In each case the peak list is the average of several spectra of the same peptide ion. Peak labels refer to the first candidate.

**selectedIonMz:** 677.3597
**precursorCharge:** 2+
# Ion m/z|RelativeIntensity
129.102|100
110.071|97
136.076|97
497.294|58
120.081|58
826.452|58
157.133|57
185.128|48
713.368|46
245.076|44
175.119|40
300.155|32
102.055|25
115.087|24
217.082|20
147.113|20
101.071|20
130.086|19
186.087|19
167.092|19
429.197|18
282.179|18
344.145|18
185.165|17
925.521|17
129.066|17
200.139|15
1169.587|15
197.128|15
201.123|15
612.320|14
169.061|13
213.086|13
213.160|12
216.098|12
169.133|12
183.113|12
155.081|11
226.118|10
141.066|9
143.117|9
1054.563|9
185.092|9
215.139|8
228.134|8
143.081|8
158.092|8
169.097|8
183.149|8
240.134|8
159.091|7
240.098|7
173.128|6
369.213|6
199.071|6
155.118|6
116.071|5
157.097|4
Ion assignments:
| m/z | ion |
|---|---|
| 102.055 | imm E |
| 110.071 | imm H |
| 157.133 | a_2 |
| 158.092 | y_1-NH3 |
| 175.119 | y_1 |
| 185.128 | b_2 |
| 300.155 | b_3 |
| 344.145 | int(DEV) |
| 429.197 | b_4 |
| 497.294 | y_4 |
| 612.320 | y_5 |
| 713.368 | y_6 |
| 826.452 | y_7 |
| 925.521 | y_8 |
| 1054.563 | y_9 |
| 1169.587 | y_10 |
Top hit: ALDEVITDGHKR - 0.99
Modified residues: none | Elemental formula: C57H96N18O20 | Monoisotopic mass: 1352.7048 Da | Explained intensity: 43% | From protein: Bifunctional aldehyde-alcohol dehydrogenase AdhE (adhE, P0A9Q7) | Location: 470-481 | Order not fixed by the main ion series: A1-L2, G9-K11

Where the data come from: Biological source: Escherichia coli. The fragmentation method was HCD.